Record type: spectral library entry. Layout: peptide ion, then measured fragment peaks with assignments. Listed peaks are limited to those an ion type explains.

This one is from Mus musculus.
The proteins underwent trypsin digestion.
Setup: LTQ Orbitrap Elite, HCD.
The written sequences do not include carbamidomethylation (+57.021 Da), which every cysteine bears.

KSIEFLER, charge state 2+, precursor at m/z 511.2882
[120.080,1] [imm. F]
[158.092,2] [y1-NH3]
[173.128,4] [int SI-CO]
[175.119,22] [y1]
[198.125,5] [b2-H2O]
[199.107,5] [b2-NH3]
[201.124,2] [int SI]
[216.134,6] [b2]
[243.134,3] [int IE]
[287.135,3] [y2-NH3]
[304.161,3] [y2]
[311.207,3] [b3-H2O]
[329.219,1] [b3]
[330.166,3] [int SIE]
[390.204,1] [int IEF]
[400.220,3] [y3-NH3]
[417.248,7] [y3]
[477.235,2] [int SIEF]
[502.284,9] [precursor-H2O²⁺]
[502.777,11] [precursor-NH3²⁺]
[564.313,28] [y4]
[675.349,4] [y5-H2O]
[693.356,39] [y5]
[806.439,41] [y6]
[875.461,9] [y7-H2O]
[893.471,100] [y7]
P(correct): 0.99